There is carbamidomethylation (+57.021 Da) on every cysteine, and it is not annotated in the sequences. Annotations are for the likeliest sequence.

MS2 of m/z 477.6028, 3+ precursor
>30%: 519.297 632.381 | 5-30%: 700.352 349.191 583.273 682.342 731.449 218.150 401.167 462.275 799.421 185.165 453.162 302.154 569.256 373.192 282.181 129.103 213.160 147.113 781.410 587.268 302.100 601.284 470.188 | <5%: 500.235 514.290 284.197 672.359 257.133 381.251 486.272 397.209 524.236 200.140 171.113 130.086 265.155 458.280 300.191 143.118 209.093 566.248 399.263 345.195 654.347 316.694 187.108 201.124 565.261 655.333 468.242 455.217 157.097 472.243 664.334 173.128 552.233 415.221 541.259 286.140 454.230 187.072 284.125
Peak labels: 129.103 a2, 130.086 y1-NH3, 143.118 int LG-CO, 147.113 y1, 157.097 b2, 171.113 int LG, 185.165 int LV-CO, 187.072 int GE, 187.108 int VS, 200.140 y2-H2O, 201.124 y2-NH3, 213.160 int LV, 218.150 y2, 282.181 int VSL-H2O, 284.197 int LGI, 286.140 b3, 300.191 int VSL, 302.100 int GED, 302.154 int GIM, 316.694 y6^2, 349.191 y3, 373.192 int GIMA, 399.263 int VSLV, 401.167 b4, 415.221 int DVSL, 462.275 y4, 472.243 a5, 500.235 b5, 519.297 y5, 569.256 b6-H2O, 587.268 b6, 632.381 y6, 672.359 a7, 682.342 b7-H2O, 700.352 b7, 731.449 y7, 781.410 b8-H2O, 799.421 b8
Shortlist:
* VGEDVSLVLGIMAK (confidence 99%)
Mods: none; Calculated mass: 1429.7851 Da; Error: +1.1 ppm; Share of listed intensity explained: 81%; Bond coverage: 12 of 13; Precursor neutral mass: 1429.787 Da

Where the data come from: The analysed material came from Homo sapiens. The peptides come from proteins digested with trypsin. Fragmentation = HCD.